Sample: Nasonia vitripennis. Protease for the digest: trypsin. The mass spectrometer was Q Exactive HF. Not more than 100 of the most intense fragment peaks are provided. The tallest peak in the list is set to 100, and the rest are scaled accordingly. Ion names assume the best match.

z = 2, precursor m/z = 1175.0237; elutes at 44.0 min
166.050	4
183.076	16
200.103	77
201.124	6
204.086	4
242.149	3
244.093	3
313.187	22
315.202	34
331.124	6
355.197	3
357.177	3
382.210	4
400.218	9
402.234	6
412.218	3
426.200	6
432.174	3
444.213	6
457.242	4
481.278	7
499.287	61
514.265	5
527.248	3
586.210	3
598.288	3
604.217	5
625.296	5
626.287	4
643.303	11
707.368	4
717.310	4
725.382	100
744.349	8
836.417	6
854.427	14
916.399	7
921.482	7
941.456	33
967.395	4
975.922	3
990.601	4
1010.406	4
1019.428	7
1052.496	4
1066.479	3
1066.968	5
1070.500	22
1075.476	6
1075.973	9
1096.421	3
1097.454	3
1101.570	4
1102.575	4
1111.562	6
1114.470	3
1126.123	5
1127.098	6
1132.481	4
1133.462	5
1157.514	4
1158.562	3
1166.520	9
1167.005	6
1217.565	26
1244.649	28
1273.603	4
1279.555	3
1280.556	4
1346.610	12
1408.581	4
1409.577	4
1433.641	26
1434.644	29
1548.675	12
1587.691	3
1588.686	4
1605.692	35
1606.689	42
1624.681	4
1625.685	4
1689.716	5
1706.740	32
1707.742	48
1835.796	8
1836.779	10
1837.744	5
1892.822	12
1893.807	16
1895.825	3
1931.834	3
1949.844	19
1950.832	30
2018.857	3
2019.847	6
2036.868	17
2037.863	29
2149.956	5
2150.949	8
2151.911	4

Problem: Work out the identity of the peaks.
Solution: 315.20 (y3 +PAK), 402.23 (y4 +S), 499.29 (y5 +P), 725.38 (y7 +PE), 854.43 (y8 +E), 941.46 (y9 +S), 1070.50 (y10 +E), 1217.57 (y11 +F), 1346.61 (y12 +E), 1433.64 (y13 +S), 1548.68 (y14 +D), 1605.69 (y15 +G), 1706.74 (y16 +T), 1835.80 (y17 +E), 1892.82 (y18 +G), 1949.84 (y19 +G), 2036.87 (y20 +S), 2149.96 (y21 +L), 1075.48 (y21²⁺), 200.10 (b2 +AQ), 313.19 (b3 +L), 400.22 (b4 +S), 457.24 (b5 +G), 514.27 (b6 +G), 643.30 (b7 +E), 744.35 (b8 +T), 916.40 (b10 +GD), 1132.48 (b12 +SE), 1279.56 (b13 +F), 1408.58 (b14 +E), 1624.68 (b16 +SE), 201.12 (y2-NH3), 481.28 (y5-H2O), 707.37 (y7-H2O), 836.42 (y8-H2O), 1052.50 (y10-H2O), 1587.69 (y15-H2O), 1588.69 (y15-NH3), 1689.72 (y16-NH3), 1931.83 (y19-H2O), 2018.86 (y20-H2O), 2019.85 (y20-NH3), 1010.41 (y20-NH3²⁺), 1066.48 (y21-H2O²⁺), 1066.97 (y21-NH3²⁺), 183.08 (b2-NH3), 382.21 (b4-H2O), 625.30 (b7-H2O), 626.29 (b7-NH3), 1114.47 (b12-H2O), 1166.52 (prec-NH3²⁺), 242.15 (internal QL), 244.09 (internal GGE), 331.12 (internal SGGE), 1075.97 (y21²⁺ M+1), 1280.56 (b13 M+1), 1409.58 (b14 M+1), 1434.64 (y13 M+1), 1606.69 (y15 M+1), 1625.69 (b16 M+1), 1707.74 (y16 M+1), 1950.83 (y19 M+1), 2037.86 (y20 M+1), 2150.95 (y21 M+1)

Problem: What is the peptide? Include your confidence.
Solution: AQLSGGETGDSEFESEPEPSPAK
Est. probability: 0.99